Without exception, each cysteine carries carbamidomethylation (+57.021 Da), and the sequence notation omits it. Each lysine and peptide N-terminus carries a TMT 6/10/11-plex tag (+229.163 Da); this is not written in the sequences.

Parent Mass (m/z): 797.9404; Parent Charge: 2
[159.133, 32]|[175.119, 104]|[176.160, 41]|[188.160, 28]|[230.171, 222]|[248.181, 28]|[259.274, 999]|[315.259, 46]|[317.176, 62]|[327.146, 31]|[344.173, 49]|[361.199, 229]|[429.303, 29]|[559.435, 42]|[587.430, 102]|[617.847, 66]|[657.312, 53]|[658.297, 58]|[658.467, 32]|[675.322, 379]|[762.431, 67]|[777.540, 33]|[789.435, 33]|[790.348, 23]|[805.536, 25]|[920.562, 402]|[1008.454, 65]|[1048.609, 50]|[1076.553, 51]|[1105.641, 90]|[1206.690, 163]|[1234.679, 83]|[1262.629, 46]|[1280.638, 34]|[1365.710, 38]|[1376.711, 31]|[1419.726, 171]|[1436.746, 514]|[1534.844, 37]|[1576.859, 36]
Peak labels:
175.12 → y1
230.17 → intact tag
344.17 → y2-17
361.20 → y2
559.44 → a1
587.43 → b1
617.85 → b7^2+
657.31 → y5-18
658.30 → y5-17
658.47 → b2
675.32 → y5
777.54 → a3
789.44 → precursor-17^2+
790.35 → y6
805.54 → b3
920.56 → b4
1008.45 → y8
1105.64 → b6
1206.69 → a7
1234.68 → b7
Shortlist: {"KAFDQGEWR": "99%"}
PTMs: only the fixed ones | Chemical formula: C67[13C]8H113N17[15N]2O19 | Monoisotopic mass: 1593.8669 Da | Error: -0.4 ppm | Neutral mass: 1593.866 Da | Residues the ladder does not order: Q5-G6

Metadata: Species sampled: Bacillus subtilis PY79. Experimental condition: strain: PY79; material: mature spores; extract: high pH reversed-phase peptide fraction; fraction: 5. Digestion enzyme: trypsin. Acquisition was done on Orbitrap Fusion.